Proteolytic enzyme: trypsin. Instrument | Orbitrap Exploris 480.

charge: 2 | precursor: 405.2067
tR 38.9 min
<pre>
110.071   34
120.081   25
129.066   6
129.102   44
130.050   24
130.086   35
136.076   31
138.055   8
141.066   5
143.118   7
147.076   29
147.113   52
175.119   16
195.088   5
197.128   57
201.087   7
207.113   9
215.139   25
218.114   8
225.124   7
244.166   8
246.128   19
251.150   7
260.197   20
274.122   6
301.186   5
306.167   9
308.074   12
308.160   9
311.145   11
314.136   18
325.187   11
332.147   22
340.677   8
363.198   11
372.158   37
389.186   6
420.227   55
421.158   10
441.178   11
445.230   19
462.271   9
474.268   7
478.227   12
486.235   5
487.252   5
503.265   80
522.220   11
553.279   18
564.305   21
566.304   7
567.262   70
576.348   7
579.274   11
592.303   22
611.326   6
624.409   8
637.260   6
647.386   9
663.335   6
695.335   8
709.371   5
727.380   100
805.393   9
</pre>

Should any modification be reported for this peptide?
No.

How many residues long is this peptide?
It contains 7 residues.

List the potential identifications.
* GHHLFAQ [probable, 95%]

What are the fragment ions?
110.071 [immonium H], 120.081 [immonium F], 129.066 [y1-H2O], 130.050 [y1-NH3], 147.076 [y1], 195.088 [b2], 201.087 [y2-NH3], 218.114 [y2], 314.136 [b3-H2O], 332.147 [b3], 445.230 [b4], 564.305 [a5], 592.303 [b5], 663.335 [b6]

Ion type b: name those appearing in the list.
b2, b3, b4, b5 and b6.

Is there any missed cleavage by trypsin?
It has none.

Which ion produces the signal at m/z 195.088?
What appears at m/z 195.088 is b2, namely the first 2 residues (GH), charge 1+.